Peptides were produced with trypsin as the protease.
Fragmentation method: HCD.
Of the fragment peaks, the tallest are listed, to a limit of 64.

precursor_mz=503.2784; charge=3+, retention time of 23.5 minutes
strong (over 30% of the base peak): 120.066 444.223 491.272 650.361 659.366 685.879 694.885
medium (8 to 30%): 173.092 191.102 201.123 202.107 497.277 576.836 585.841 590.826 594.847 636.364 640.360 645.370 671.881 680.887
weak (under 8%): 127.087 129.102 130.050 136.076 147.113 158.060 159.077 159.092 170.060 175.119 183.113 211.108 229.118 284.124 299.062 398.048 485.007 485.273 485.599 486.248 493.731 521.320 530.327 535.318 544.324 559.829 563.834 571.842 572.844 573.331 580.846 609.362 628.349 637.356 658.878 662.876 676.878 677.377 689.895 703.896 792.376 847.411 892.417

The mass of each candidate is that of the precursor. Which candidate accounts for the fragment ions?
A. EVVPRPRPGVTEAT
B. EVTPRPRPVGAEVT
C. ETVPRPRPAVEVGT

A = EVVPRPRPGVTEAT. Count of matched b and y ions: 10 for A, 5 for B and 3 for C.

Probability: 99%
Annotated peaks: y1 = 120.066, y2-H2O = 173.092, y2 = 191.102, a2 = 201.123, b2-H2O = 211.108, b2 = 229.118, precursor-H2O³⁺ = 497.277, b10-H2O²⁺ = 535.318, b10²⁺ = 544.324, b11-H2O²⁺ = 585.841, y11²⁺ = 590.826, b11²⁺ = 594.847, y12²⁺ = 640.360, b12-H2O²⁺ = 650.361, b12²⁺ = 659.366, y13-H2O²⁺ = 680.887, b13-H2O²⁺ = 685.879, y13²⁺ = 689.895, b13²⁺ = 694.885